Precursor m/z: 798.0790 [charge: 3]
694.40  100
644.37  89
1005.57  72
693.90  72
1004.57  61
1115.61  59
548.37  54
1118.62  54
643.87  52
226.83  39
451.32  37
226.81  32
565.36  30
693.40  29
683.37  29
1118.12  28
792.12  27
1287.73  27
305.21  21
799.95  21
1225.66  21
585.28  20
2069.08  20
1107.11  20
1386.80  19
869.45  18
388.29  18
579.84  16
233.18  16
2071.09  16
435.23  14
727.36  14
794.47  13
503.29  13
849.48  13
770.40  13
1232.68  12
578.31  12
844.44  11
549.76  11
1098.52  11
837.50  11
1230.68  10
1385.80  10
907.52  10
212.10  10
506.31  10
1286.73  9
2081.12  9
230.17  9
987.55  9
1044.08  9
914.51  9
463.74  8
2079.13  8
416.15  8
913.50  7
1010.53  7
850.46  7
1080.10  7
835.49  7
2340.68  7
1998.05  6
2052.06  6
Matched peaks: y1 +K[TMTpro] = 451.32 | y2 +P = 548.37 | y5 +TTS = 837.50 | b3 +[TMTpro]-TNY = 683.37 | b4 +W = 869.45 | b7 +GGD = 1098.52 | whole tag = 305.21
Possible identities:
* [TMTpro]-TNYWGGDAASEVTTSPK[TMTpro] (prob. 0.90)
Modified residues: a TMTpro tag on the N-terminus and a TMTpro tag on K17
Formula: C93[13C]14H164N22[15N]4O35
Precursor mass error: -2.2 ppm
Matched intensity: 13%
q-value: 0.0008
From protein: Uncharacterized protein (Bd1783, Q6MM61)
Organism: Bdellovibrio bacteriovorus
Likely co-fragmented peptide: [TMTpro]-SGEK[TMTpro]FEVPNVENK[TMTpro], charge 3, m/z 797.12; its peaks: y2 = 565.36 | b3 = 578.31 | y3 = 694.40 | y5 = 907.52 | y6 = 1004.57 | y8 = 1232.68 | b6 = 1286.73 | b7 = 1385.80

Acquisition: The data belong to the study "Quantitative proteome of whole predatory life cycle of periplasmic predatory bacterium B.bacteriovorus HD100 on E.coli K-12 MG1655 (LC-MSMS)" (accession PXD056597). The sample was prepared from Bdellovibrio bacteriovorus HD100. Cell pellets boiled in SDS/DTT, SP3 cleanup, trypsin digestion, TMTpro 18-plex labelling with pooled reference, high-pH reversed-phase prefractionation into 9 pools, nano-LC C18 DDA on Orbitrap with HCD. Sample conditions: strain: HD100 and K-12 MG1655; material: cell pellet; genotype: wild type; medium: Ca/HEPES buffer. Proteins were cut into peptides with trypsin. Mass spectrometer used: Orbitrap Fusion Lumos.